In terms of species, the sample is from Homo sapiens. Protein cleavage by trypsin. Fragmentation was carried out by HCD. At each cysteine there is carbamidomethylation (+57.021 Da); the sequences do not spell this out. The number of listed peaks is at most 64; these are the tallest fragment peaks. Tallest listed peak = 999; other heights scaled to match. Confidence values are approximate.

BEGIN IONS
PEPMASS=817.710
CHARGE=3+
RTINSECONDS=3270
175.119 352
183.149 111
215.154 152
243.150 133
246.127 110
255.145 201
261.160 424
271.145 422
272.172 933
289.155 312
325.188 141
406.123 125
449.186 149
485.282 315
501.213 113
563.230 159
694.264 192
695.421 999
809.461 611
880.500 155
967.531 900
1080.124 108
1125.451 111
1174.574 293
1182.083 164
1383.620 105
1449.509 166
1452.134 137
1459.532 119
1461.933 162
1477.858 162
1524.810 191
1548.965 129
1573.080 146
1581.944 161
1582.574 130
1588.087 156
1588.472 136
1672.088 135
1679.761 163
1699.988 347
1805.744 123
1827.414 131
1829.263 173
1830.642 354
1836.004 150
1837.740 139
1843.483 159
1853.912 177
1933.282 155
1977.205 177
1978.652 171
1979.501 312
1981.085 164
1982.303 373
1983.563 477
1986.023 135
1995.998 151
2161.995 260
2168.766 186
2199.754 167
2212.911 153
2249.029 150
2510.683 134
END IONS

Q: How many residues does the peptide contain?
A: It has 21 residues.

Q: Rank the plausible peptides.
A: [+42.0106]-VFCNMETGETCISANPLNVPR, near certain

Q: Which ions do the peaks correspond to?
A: 175.119 [y1 +R] | 272.172 [y2 +P] | 485.282 [y4 +NV] | 695.421 [y6 +PL] | 809.461 [y7 +N] | 880.500 [y8 +A] | 967.531 [y9 +S] | 289.155 [b2 +[+42.0106]-VF] | 449.186 [b3 +C] | 563.230 [b4 +N] | 694.264 [b5 +M] | 255.145 [y2-NH3] | 271.145 [b2-H2O] | 261.160 [a2] | 325.188 [internal NPL] | 406.123 [internal CNM]

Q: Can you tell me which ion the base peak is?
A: m/z 695.421 is labelled y6, which refers to the last 6 residues (PLNVPR), charge 1+.

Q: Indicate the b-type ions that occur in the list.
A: b2, b3, b4 and b5.